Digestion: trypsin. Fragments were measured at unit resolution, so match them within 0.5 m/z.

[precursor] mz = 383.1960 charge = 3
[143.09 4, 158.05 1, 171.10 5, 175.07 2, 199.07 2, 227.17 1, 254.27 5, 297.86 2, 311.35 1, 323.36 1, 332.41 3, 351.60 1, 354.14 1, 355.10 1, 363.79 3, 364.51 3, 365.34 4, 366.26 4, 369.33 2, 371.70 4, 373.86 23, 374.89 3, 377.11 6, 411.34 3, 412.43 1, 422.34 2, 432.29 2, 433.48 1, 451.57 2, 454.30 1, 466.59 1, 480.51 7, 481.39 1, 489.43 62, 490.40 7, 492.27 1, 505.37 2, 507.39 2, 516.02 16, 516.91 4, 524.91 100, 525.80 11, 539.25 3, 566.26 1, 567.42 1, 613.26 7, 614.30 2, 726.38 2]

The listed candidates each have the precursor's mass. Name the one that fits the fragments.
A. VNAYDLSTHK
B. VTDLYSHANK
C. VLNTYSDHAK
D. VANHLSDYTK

Answer: D
Ion types: b and y; matched: 3 for A, 2 for B, 3 for C and 12 for D.

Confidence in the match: 99%
Assigned peaks:
mz,ion
171.10,b2
363.79,y6++
369.33,b7++
411.34,y3
412.43,y3 iso1
422.34,b4
489.43,y8++
516.02,y9-H2O++
524.91,y9++
613.26,y5
614.30,y5 iso1